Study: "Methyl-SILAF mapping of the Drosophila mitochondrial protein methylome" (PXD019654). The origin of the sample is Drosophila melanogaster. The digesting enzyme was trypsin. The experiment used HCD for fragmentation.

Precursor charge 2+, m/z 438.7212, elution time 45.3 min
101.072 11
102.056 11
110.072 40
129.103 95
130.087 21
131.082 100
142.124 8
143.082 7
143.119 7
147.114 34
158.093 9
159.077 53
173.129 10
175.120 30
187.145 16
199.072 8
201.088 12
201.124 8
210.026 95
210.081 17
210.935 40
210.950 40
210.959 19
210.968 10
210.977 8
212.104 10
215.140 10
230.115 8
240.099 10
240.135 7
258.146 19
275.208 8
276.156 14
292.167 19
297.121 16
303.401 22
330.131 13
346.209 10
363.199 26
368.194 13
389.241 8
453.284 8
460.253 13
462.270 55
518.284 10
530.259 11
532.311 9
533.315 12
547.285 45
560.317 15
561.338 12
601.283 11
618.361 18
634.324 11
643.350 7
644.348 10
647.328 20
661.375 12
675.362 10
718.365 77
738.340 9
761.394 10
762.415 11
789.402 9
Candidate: SAAEEIEK
ID confidence: secure
Mods: none
Elemental formula: C36H61N9O16
Share of listed intensity explained: 39%
Source protein: Hydroxysteroid dehydrogenase-like protein 2 (Hsdl2, Q9VB10)
Taxon: Drosophila melanogaster
Peptide ends: one end was not made by the enzyme
Stretches of unproven order: none
Assigned peaks: imm(E) at 102.056, y1-H2O at 129.103, y1-NH3 at 130.087, a2 at 131.082, y1 at 147.114, b2 at 159.077, b3-H2O at 212.104, b3 at 230.115, y2-H2O at 258.146, y2 at 276.156, internal AEE at 330.131, y3 at 389.241, y4 at 518.284, b6 at 601.283, y5 at 647.328, y6 at 718.365, y7 at 789.402